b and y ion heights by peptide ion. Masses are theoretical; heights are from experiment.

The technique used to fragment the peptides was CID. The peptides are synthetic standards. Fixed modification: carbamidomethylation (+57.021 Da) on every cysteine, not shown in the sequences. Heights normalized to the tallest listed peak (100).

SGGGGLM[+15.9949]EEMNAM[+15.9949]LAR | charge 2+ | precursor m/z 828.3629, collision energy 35
BEGIN PEAKS
#1 [246.156,9.0] y2
#2 [259.104,2.2] b4
#3 [316.125,2.8] b5
#4 [359.240,24.0] y3
#5 [429.209,12.1] b6
#6 [476.223,2.2] y8^2
#7 [506.276,37.6] y4
#8 [576.245,9.2] b7
#9 [577.313,49.5] y5
#10 [614.262,11.1] y10^2
#11 [670.804,11.0] y11^2
#12 [691.356,77.9] y6
#13 [699.315,9.3] y12^2
#14 [705.287,20.1] b8
#15 [727.825,19.5] y13^2
#16 [756.336,39.9] y14^2
#17 [784.847,11.0] y15^2
#18 [822.396,16.3] y7
#19 [834.330,3.3] b9
#20 [951.439,77.0] y8
#21 [965.370,22.8] b10
#22 [1079.413,15.6] b11
#23 [1080.481,100.0] y9
#24 [1150.450,16.7] b12
#25 [1227.517,92.0] y10
#26 [1297.486,13.6] b13
#27 [1340.601,7.0] y11
#28 [1397.622,4.6] y12
#29 [1410.570,13.8] b14
#30 [1454.644,1.0] y13
#31 [1481.607,21.2] b15
END PEAKS

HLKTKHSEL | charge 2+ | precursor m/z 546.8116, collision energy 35
BEGIN PEAKS
#1 [243.121,3.1] y4^2
#2 [251.150,59.8] b2
#3 [261.145,1.4] y2
#4 [304.698,0.2] b5^2
#5 [307.169,1.3] y5^2
#6 [348.177,4.4] y3
#7 [373.227,1.9] b6^2
#8 [379.245,6.1] b3
#9 [416.743,13.8] b7^2
#10 [421.740,4.3] y7^2
#11 [478.282,21.8] y8^2
#12 [480.293,17.3] b4
#13 [481.264,100.0] b8^2
#14 [485.235,27.7] y4
#15 [608.388,25.0] b5
#16 [613.330,7.2] y5
#17 [714.378,17.0] y6
#18 [745.447,3.9] b6
#19 [832.479,2.0] b7
#20 [842.473,74.0] y7
#21 [955.557,10.0] y8
#22 [961.521,0.9] b8
END PEAKS

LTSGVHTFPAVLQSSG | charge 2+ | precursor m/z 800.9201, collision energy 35
BEGIN PEAKS
#1 [250.103,1.5] y3
#2 [302.171,0.2] b3
#3 [359.193,0.4] b4
#4 [378.162,8.3] y4
#5 [422.222,0.4] b8^2
#6 [458.261,1.0] b5
#7 [491.246,21.5] y5
#8 [506.267,1.3] b10^2
#9 [555.801,20.0] b11^2
#10 [572.293,2.4] y11^2
#11 [590.314,7.1] y6
#12 [595.320,4.1] b6
#13 [612.343,21.1] b12^2
#14 [650.338,1.2] y13^2
#15 [661.352,2.3] y7
#16 [676.372,49.7] b13^2
#17 [693.854,3.7] y14^2
#18 [696.367,5.7] b7
#19 [719.888,60.8] b14^2
#20 [744.378,2.2] y15^2
#21 [758.404,37.9] y8
#22 [763.404,32.7] b15^2
#23 [843.436,40.4] b8
#24 [905.473,4.5] y9
#25 [940.489,2.3] b9
#26 [1006.520,1.7] y10
#27 [1011.526,17.6] b10
#28 [1110.594,100.0] b11
#29 [1143.579,3.5] y11
#30 [1223.678,47.6] b12
#31 [1242.648,0.4] y12
#32 [1299.669,1.0] y13
#33 [1351.737,12.3] b13
#34 [1386.701,1.1] y14
#35 [1438.769,0.4] b14
END PEAKS

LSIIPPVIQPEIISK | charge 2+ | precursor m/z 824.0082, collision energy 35
BEGIN PEAKS
#1 [234.145,0.3] y2
#2 [314.207,8.5] b3
#3 [347.229,1.2] y3
#4 [407.737,0.6] y7^2
#5 [427.292,19.4] b4
#6 [460.313,0.9] y4
#7 [464.279,0.1] y8^2
#8 [524.344,1.6] b5
#9 [562.340,2.2] y10^2
#10 [589.356,0.1] y5
#11 [621.397,0.2] b6
#12 [686.408,4.8] y6
#13 [720.465,4.1] b7
#14 [767.466,0.8] y14^2
#15 [814.467,3.5] y7
#16 [833.549,1.3] b8
#17 [927.551,3.9] y8
#18 [961.608,2.3] b9
#19 [1026.619,0.7] y9
#20 [1058.661,0.1] b10
#21 [1123.672,7.0] y10
#22 [1187.703,0.1] b11
#23 [1220.725,100.0] y11
#24 [1300.787,1.3] b12
#25 [1333.809,1.5] y12
#26 [1413.872,1.4] b13
#27 [1446.893,0.1] y13
#28 [1500.904,0.2] b14
END PEAKS

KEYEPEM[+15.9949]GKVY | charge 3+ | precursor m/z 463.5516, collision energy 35
BEGIN PEAKS
#1 [182.081,48.5] y1
#2 [205.126,0.2] y3^2
#3 [211.108,0.4] b3^2
#4 [258.145,3.5] b2
#5 [275.629,7.6] b4^2
#6 [281.150,7.5] y2
#7 [307.154,46.4] y5^2
#8 [324.155,7.2] b5^2
#9 [371.676,3.5] y6^2
#10 [388.677,69.2] b6^2
#11 [409.245,4.4] y3
#12 [420.202,66.0] y7^2
#13 [421.208,17.9] b3
#14 [466.266,3.6] y4
#15 [484.723,3.9] y8^2
#16 [490.705,1.9] b8^2
#17 [550.251,88.2] b4
#18 [554.753,13.0] b9^2
#19 [566.255,4.7] y9^2
#20 [604.287,100.0] b10^2
#21 [613.301,84.7] y5
#22 [630.776,12.4] y10^2
#23 [647.304,5.2] b5
#24 [742.344,4.2] y6
#25 [776.346,17.5] b6
#26 [839.397,1.2] y7
#27 [923.382,0.2] b7
#28 [968.439,0.1] y8
#29 [980.403,0.2] b8
#30 [1108.498,0.8] b9
END PEAKS

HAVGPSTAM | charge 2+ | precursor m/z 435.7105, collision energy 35
BEGIN PEAKS
#1 [150.058,34.9] y1
#2 [183.100,3.1] b4^2
#3 [209.103,2.0] b2
#4 [221.095,12.9] y2
#5 [275.143,1.3] b6^2
#6 [308.172,8.9] b3
#7 [322.143,37.0] y3
#8 [325.666,4.3] b7^2
#9 [361.185,89.9] b8^2
#10 [365.193,5.6] b4
#11 [409.175,4.9] y4
#12 [462.246,1.3] b5
#13 [506.228,5.2] y5
#14 [549.278,9.1] b6
#15 [563.249,8.3] y6
#16 [650.326,22.9] b7
#17 [662.318,1.5] y7
#18 [721.363,100.0] b8
#19 [733.355,0.1] y8
END PEAKS